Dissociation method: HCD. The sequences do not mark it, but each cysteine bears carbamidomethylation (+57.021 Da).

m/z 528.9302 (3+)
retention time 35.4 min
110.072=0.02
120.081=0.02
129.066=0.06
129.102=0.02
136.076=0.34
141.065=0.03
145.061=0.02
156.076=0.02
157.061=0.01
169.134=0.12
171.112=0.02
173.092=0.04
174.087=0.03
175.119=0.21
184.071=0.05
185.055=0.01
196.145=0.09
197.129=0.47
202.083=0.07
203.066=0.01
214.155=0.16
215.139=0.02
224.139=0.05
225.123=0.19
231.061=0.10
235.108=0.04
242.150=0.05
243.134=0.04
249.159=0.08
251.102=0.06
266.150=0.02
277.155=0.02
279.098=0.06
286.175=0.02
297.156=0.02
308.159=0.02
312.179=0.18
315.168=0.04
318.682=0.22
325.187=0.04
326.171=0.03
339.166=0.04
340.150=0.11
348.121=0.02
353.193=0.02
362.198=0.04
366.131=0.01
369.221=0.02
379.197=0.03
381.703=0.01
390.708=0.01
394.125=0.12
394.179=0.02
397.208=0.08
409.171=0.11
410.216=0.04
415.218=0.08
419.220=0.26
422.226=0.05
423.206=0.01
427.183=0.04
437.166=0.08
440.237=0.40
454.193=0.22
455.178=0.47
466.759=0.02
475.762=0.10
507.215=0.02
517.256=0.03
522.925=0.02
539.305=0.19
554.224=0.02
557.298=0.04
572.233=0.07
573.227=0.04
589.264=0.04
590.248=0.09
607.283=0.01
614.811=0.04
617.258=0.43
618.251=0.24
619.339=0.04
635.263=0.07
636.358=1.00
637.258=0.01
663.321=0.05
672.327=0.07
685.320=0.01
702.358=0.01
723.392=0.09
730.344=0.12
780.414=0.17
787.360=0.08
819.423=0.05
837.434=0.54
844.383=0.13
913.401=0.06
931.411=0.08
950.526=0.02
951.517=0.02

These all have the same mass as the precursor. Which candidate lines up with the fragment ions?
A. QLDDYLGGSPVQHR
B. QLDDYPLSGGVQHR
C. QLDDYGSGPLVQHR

A. b and y ions matched in the spectrum: 19 for A, 11 for B and 11 for C.

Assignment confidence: secure
Peak assignments: 110.07 = immonium H; 136.08 = immonium Y; 145.06 = int GS; 169.13 = int PV-CO; 171.11 = int LG; 175.12 = y1; 184.07 = int GGS-H2O; 197.13 = int PV; 202.08 = int GGS; 203.07 = int DD-CO; 214.16 = a2; 224.14 = b2-H2O; 225.12 = b2-NH3; 231.06 = int DD; 242.15 = b2; 249.16 = int YL-CO; 251.10 = int DY-CO; 277.16 = int YL; 279.10 = int DY; 312.18 = y2; 315.17 = int LGGS; 318.68 = y5++; 325.19 = int PVQ; 339.17 = b3-H2O; 340.15 = b3-NH3; 353.19 = y6-H2O++; 362.20 = y6++; 381.70 = y7-H2O++; 390.71 = y7++; 394.13 = int DDY; 410.22 = y8-H2O++; 419.22 = y8++; 422.23 = y3-H2O; 423.21 = y3-NH3; 440.24 = y3; 454.19 = b4-H2O; 455.18 = b4-NH3; 466.76 = y9-H2O++; 475.76 = y9++; 522.93 = p-H2O+++; 539.31 = y4; 557.30 = y10++; 614.81 = y11++; 617.26 = b5-H2O; 635.26 = b5; 636.36 = y5; 663.32 = y12-H2O++; 672.33 = y12++; 723.39 = y6; 730.34 = b6-H2O; 780.41 = y7; 787.36 = b7-H2O; 819.42 = y8-H2O; 837.43 = y8; 844.38 = b8-H2O; 931.41 = b9-H2O; 950.53 = y9